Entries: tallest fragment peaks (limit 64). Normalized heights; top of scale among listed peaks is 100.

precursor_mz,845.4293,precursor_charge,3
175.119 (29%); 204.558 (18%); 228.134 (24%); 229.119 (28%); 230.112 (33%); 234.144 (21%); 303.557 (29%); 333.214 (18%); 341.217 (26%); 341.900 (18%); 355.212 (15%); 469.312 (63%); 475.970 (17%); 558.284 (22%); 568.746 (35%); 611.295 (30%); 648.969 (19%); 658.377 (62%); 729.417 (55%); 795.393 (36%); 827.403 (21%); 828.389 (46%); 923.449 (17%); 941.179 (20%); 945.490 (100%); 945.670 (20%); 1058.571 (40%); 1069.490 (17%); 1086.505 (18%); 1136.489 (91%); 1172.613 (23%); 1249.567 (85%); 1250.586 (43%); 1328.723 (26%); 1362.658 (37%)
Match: YTQLREDDDLLNLTDAPDIVSK (90%)
Mods: none
Cleavages seen: 9 of 21
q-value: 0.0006
Protein match: Rhophilin-2 (RHPN2, A4FUC9)
Species: Bos taurus
Precursor neutral mass: 2533.266 Da
Residues the ladder does not order: Y1-D9, T14-D15, P17-I19, S21-K22
Peaks accounted for:
| m/z | ion |
|---|---|
| 228.134 | internal-LN |
| 229.119 | internal-DL |
| 230.112 | internal-TQ |
| 234.144 | y2 |
| 333.214 | y3 |
| 341.217 | internal-LLN |
| 568.746 | b9(2+) |
| 658.377 | y6 |
| 729.417 | y7 |
| 795.393 | b13(2+) |
| 945.490 | y9 |
| 1058.571 | y10 |
| 1136.489 | b9 |
| 1172.613 | y11 |
| 1249.567 | b10 |
| 1362.658 | b11 |

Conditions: The sample is from Bos taurus. The sample: strain: German Holstein; material: kidney cortex and medulla; medium: total mixed ration, 15% crude protein. Enzyme used for proteolysis: trypsin. The instrument was Q Exactive HF.